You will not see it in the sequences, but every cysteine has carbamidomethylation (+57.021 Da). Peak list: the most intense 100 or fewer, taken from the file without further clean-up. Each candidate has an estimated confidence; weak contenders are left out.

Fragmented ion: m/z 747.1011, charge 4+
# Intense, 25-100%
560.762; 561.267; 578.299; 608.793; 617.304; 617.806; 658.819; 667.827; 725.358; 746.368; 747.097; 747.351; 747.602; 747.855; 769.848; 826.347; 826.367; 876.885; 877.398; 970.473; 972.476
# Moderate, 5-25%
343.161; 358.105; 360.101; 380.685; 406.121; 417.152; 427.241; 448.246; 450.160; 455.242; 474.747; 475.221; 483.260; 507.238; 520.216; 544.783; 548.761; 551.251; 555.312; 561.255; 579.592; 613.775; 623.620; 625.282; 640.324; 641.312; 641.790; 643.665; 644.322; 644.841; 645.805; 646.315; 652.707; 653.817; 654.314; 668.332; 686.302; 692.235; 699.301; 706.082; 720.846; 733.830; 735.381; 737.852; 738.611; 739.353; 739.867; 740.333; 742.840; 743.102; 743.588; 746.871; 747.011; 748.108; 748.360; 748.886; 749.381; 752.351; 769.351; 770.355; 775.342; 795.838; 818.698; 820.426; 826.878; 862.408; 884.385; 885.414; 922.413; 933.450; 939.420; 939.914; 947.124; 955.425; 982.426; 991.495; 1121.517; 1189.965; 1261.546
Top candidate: FGLHVHEQGDLTNACQSTGAHFNPYGK
Reliability: very strong, 99%
Elemental formula: C130H189N39O41S | Monoisotopic mass: 2984.3624 Da | Matched intensity: 45% | Backbone bonds with an ion: 14 of 26 | Observed mass: 2984.375 Da | Order not shown by the fragments: F1-H4, V5-E7, G9-D10, Q16-G19, P24-K27
Labelled peaks:
455.242	b4
474.747	b8++
507.238	b14+++
551.251	y15+++
560.762	b10++
561.267	y5-NH3
578.299	y5
608.793	b11-NH3++
617.304	b11++
653.817	y12++
654.314	y12++ isotope
658.819	b12-H2O++
667.827	b12++
668.332	b12++ isotope
725.358	y6
733.830	y13++
742.840	precursor-NH3++++
747.097	precursor++++
747.351	precursor++++ isotope
747.602	precursor++++ 2nd isotope
747.855	precursor++++ 3rd isotope
769.351	y14++
769.848	y14++ isotope
770.355	y14++ 2nd isotope
820.426	b7
826.367	y15++
862.408	y7
876.885	y16++
933.450	y8
939.420	b17-NH3++
939.914	b17-NH3++ isotope
982.426	y18-NH3++
1261.546	b23++

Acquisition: Sampled organism(s): Adineta vaga. The sample: material: whole animal soluble protein extract. enzyme=trypsin. MS used: timsTOF Pro.